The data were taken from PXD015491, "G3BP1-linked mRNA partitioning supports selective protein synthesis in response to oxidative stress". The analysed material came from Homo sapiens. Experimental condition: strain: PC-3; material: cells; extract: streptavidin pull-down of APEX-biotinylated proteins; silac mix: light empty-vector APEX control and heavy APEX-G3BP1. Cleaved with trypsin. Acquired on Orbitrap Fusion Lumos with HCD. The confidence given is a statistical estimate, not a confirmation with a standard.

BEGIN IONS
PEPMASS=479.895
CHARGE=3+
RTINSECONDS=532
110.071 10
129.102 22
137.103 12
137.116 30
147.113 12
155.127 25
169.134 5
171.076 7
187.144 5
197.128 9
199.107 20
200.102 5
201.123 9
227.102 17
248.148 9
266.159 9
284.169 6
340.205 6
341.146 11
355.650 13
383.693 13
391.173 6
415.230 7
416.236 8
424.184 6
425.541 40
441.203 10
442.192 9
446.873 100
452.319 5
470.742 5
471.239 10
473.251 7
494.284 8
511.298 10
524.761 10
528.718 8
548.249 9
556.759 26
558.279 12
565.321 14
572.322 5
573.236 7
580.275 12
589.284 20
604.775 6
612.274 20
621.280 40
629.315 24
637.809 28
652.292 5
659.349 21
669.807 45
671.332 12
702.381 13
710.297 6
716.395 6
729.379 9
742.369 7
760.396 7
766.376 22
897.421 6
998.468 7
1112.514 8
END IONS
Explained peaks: 155.127 is y1, 558.279 is y4, 629.315 is y5, 766.376 is y6, 383.693 is y6 2+, 897.421 is y7, 998.468 is y8, 1112.514 is y9, 556.759 is y9 2+, 621.280 is y10 2+, 669.807 is y11 2+, 446.873 is y11 3+, 197.128 is b2, 137.116 is y1-H2O, 266.159 is y2-NH3, 494.284 is y4-CH4SO, 565.321 is y5-CH4SO, 702.381 is y6-CH4SO, 524.761 is y9-CH4SO 2+, 548.249 is y9-NH3 2+, 589.284 is y10-CH4SO 2+, 612.274 is y10-H2O 2+, 637.809 is y11-CH4SO 2+, 169.134 is a2, 341.146 is int(PEN), 442.192 is int(PENT), 573.236 is int(PENTM), 710.297 is int(PENTMH), 110.071 is imm. H
Ranking:
* VPENTMHAM(+15.99)QQK(+8.01) (prob. 0.99)
Elemental formula: C52[13C]6H96N16[15N]2O20S2
Calculated monoisotopic mass: 1436.6632 Da
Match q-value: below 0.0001
Species: Homo sapiens
Residues the ladder does not order: M9-Q11